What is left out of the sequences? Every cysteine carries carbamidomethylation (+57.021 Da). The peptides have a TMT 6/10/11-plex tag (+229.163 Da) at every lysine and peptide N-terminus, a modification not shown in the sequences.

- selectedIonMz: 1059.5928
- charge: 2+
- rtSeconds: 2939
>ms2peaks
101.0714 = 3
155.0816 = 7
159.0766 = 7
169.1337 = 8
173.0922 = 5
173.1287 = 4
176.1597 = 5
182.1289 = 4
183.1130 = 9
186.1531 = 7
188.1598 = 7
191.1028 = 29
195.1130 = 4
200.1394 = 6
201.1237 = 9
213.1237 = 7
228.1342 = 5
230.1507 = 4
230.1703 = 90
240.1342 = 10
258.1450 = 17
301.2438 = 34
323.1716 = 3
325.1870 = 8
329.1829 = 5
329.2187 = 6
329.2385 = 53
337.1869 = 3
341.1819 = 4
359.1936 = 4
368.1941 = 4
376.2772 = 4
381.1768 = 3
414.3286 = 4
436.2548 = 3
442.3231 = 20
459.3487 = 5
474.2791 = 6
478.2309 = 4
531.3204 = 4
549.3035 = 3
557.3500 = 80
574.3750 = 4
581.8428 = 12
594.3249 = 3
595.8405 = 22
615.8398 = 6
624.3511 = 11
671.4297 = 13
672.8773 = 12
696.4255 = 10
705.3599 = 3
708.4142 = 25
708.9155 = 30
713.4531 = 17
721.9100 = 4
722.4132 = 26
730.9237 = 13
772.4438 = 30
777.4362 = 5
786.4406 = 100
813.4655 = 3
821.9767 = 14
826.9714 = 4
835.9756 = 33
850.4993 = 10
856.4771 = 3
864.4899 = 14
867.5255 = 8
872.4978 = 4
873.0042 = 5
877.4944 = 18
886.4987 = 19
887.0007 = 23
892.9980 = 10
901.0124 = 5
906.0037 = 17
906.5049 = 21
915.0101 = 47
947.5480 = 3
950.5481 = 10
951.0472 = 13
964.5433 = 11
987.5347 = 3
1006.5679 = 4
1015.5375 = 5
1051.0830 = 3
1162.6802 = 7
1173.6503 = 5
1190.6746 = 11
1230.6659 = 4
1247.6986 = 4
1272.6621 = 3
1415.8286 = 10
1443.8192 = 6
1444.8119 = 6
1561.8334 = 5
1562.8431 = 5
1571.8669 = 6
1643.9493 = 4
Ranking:
#1 VLDRPGPPEGPVQVTGVTA, 99%
Modified residues: only the fixed ones
Formula: C91[13C]4H157N24[15N]O29
Mass error: +1.3 ppm
Explained intensity: 74%
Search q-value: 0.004
Organism: Mus musculus
Peptide ends: one end was not made by the enzyme
Order taken from the database: P5-G6, P7-E9, T18-A19
Fragment annotation: 191.10 -> y2; 1561.83 -> y16; 329.24 -> b1; 442.32 -> b2; 557.35 -> b3; 713.45 -> b4; 867.53 -> b6; 1190.67 -> b9; 595.84 -> b9++; 1247.70 -> b10; 624.35 -> b10++; 672.88 -> b11++; 1443.82 -> b12; 722.41 -> b12++; 1571.87 -> b13; 786.44 -> b13++; 835.98 -> b14++; 886.50 -> b15++; 915.01 -> b16++; 964.54 -> b17++; 173.09 -> y2-H2O; 329.18 -> y4-H2O; 696.43 -> b4-NH3; 850.50 -> b6-NH3; 947.55 -> b7-NH3; 1173.65 -> b9-NH3; 1230.67 -> b10-NH3; 615.84 -> b10-NH3++; 777.44 -> b13-H2O++; 826.97 -> b14-H2O++; 877.49 -> b15-H2O++; 906.00 -> b16-H2O++; 906.50 -> b16-NH3++; 301.24 -> a1; 414.33 -> a2; 1162.68 -> a9; 1415.83 -> a12; 1051.08 -> precursor-NH3++; 155.08 -> int. PG; 159.08 -> int. TG; 173.13 -> int. VT-CO; 183.11 -> int. VT-H2O; 195.11 -> int. PP; 200.14 -> int. VQ-CO; 201.12 -> int. VT; 228.13 -> int. VQ; 240.13 -> int. VTG-H2O; 258.15 -> int. VTG; 325.19 -> int. PVQ; 359.19 -> int. TGVT; 381.18 -> int. GPPE; 478.23 -> int. PGPPE; 101.07 -> Imm-Q; 230.17 -> cleaved tag; 887.00 -> b15++ M+1; 1444.81 -> b12 M+1; 1562.84 -> y16 M+1

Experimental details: The sample originates from Mus musculus. Conditions of this sample: strain: C57BL/6 background; material: tibialis anterior muscle; health: mixed: healthy and Duchenne muscular dystrophy models; time: 16 weeks of age; multiplexed genotypes: wild type, mdx, mdx52 (3 mice each); fraction: IEF fraction 37. Proteolysis: trypsin. Acquisition details: instrument Q Exactive, fragmentation HCD.